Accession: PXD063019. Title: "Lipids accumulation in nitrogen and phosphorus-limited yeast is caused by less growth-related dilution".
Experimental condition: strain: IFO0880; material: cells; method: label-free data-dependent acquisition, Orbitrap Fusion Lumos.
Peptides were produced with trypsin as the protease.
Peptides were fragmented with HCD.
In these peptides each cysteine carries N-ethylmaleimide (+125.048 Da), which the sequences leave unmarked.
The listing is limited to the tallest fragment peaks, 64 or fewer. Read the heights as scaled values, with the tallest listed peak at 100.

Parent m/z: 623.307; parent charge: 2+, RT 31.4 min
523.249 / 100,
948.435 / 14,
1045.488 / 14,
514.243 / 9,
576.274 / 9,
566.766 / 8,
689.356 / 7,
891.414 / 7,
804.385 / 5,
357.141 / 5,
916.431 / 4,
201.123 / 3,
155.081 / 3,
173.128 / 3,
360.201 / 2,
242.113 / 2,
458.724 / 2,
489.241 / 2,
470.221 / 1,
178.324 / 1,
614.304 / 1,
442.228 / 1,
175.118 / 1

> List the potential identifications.
LSPGSDLSEANR
Confidence in the match: very high

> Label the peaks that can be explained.
175.118,y1
360.201,y3
489.241,y4
576.274,y5
689.356,y6
804.385,y7
891.414,y8
948.435,y9
1045.488,y10
523.249,y10 2+
566.766,y11 2+
201.123,b2
442.228,b5
514.243,y10-H2O 2+
173.128,a2
614.304,precursor-H2O 2+
155.081,internal-PG
242.113,internal-SPG
357.141,internal-PGSD
470.221,internal-PGSDL

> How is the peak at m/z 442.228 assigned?
m/z: 442.228 | Ion: b5 | Description: the first 5 residues (LSPGS), charge 1+

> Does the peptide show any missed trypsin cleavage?
Zero missed sites.